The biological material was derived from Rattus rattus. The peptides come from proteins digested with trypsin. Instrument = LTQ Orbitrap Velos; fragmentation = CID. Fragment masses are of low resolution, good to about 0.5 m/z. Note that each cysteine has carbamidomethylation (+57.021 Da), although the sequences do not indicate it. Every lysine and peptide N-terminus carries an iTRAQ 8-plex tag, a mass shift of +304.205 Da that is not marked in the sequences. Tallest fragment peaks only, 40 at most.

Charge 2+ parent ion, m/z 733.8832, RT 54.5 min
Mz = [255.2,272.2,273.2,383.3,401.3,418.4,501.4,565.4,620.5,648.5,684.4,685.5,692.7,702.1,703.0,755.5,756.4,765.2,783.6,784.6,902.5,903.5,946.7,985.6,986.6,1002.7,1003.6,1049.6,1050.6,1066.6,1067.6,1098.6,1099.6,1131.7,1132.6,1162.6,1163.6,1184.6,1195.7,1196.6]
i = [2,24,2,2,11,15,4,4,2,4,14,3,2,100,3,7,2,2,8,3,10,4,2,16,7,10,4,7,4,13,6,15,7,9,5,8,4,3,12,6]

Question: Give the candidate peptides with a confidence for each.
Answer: LM(ox)FAPADEPR
Probability correct: 99%

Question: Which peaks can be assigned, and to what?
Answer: y2 272.2, y3 401.3, y6 684.4, y8 902.5, y9 1049.6, b1 418.4, b2 565.4, b4 783.6, b7 1066.6, b8 1195.7, y2-NH3 255.2, y3-H2O 383.3, y6 isotope 685.5, b4 isotope 784.6, y8 isotope 903.5, y9 isotope 1050.6, b7 isotope 1067.6, b8 isotope 1196.6

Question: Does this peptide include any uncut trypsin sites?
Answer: There are none.

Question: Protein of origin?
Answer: RCG45912, isoform CRA_b (Sapcd2, F7EPX4, Rattus norvegicus), residues 122 to 131; number of other genes with the same peptide: 1.

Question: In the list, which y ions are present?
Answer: y2, y3, y6, y8 and y9.

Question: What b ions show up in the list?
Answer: b1, b2, b4, b7 and b8.